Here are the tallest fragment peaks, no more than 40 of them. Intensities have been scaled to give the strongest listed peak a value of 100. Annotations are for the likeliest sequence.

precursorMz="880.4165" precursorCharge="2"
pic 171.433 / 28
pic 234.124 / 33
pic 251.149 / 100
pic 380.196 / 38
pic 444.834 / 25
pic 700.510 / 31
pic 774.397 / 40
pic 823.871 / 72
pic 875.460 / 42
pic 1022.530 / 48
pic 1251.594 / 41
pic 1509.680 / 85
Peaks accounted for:
- 774.40: y(8)
- 875.46: y(9)
- 1022.53: y(10)
- 1251.59: y(12)
- 1509.68: y(14)
- 823.87: y(15)^2+
- 251.15: b(2)
- 380.20: b(3)
Best candidate: IHEENDFTSPLASGSR
Assignment confidence: 0.90
Formula: C74H114N22O28 | Monoisotopic mass: 1758.8173 Da | Error: +0.7 ppm | Cleavages seen: 7 of 15 | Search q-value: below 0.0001 | Source protein: Flavin prenyltransferase UbiX (ubiX, O66811) | Residues: 63-78 | Protein's organism: Aquifex aeolicus | Measured neutral mass: 1758.818 Da

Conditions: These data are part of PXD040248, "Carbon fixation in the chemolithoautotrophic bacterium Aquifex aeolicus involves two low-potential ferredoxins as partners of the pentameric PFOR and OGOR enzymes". Taxon: Aquifex aeolicus. Experimental condition: strain: VF5; material: cells; medium: SME mineral medium with H2/CO2 and thiosulfate; time: late exponential phase; extract: soluble fraction. Enzymatic digestion was performed using trypsin. Mass spectrometer: Q Exactive. Fragmentation method: HCD.